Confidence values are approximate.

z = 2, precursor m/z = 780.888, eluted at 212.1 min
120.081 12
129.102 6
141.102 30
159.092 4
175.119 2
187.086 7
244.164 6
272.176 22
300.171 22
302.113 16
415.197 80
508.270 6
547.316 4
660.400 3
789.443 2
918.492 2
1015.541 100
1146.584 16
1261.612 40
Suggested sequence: LWDMPEELSTALR
Probability correct: 99%
Modified residues: none | Chemical formula: C69H109N17O22S | Monoisotopic mass: 1559.7654 Da | Intensity explained: 84% | Bonds covered: 8 of 12 | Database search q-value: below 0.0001 | Precursor neutral mass: 1559.761 Da
Marked peaks: y1 +R (175.119) | y5 (547.316) | y6 +L (660.400) | y7 +E (789.443) | y8 +E (918.492) | y9 +P (1015.541) | y9²⁺ (508.270) | y10 +M (1146.584) | y11 +D (1261.612) | b2 +LW (300.171) | b3 +D (415.197) | a2 (272.176) | int. WD (302.113) | W immonium (159.092)

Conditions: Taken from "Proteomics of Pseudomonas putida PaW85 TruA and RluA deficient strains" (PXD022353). The material is from Pseudomonas putida KT2440. The sample: strain: PaW85 (KT2440 isogenic); material: whole cells; genotype: rluA deletion; medium: M9 glucose + casamino acids; time: mid-log phase. The protease here was trypsin. Run on LTQ Orbitrap XL.